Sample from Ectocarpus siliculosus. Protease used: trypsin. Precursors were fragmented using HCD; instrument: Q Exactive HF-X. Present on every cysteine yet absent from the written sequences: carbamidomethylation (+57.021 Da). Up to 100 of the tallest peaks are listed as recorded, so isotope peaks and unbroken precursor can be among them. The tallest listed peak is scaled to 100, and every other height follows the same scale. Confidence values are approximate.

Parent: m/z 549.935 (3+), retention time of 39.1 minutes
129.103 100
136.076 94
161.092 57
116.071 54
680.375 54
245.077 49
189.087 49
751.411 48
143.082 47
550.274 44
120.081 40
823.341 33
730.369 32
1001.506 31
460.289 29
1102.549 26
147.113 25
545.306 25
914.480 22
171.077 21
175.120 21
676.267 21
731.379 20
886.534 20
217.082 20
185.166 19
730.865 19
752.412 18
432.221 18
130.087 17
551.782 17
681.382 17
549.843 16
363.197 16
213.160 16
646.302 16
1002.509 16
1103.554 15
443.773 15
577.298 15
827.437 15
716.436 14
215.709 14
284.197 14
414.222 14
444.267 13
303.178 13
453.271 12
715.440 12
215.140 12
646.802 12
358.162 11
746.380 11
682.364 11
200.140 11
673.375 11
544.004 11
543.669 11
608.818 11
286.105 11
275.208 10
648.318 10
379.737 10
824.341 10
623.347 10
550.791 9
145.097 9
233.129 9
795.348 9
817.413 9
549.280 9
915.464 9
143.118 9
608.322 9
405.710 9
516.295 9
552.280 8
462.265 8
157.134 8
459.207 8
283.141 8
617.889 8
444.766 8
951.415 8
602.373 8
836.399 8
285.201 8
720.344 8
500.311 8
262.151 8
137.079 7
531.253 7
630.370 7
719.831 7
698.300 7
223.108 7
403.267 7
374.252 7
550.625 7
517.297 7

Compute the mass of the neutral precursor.
In daltons, 1646.783, from (m/z − 1.00728) × 3.

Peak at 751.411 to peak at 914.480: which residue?
The observed gap, 163.069, agrees with the residue mass of tyrosine (Y), 163.063.

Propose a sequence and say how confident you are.
STDELTSYAGYGGAKK (99%)

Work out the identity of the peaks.
129.10 y1-H2O, 130.09 y1-NH3, 136.08 imm Y, 137.08 imm Y iso1, 147.11 y1, 161.09 a2, 171.08 b2-H2O, 189.09 b2, 275.21 y2, 286.11 b3-H2O, 358.16 internal DEL, 403.27 y4, 459.21 internal TDEL, 460.29 y5, 551.78 y11++, 552.28 y11++ iso1, 608.32 y12++, 623.35 y6, 680.38 y7, 681.38 y7 iso1, 751.41 y8, 752.41 y8 iso1, 914.48 y9, 1001.51 y10, 1002.51 y10 iso1, 1102.55 y11, 1103.55 y11 iso1

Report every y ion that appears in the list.
y1, y2, y4, y5, y6, y7, y8, y9, y10, y11 and y12.

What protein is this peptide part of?
Peptide-methionine (S)-S-oxide reductase (Esi_0004_0262, D8LMK2), residues 110 to 125.

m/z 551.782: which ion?
m/z 551.782 represents y11++, namely the last 11 residues (TSYAGYGGAKK), charge 2+.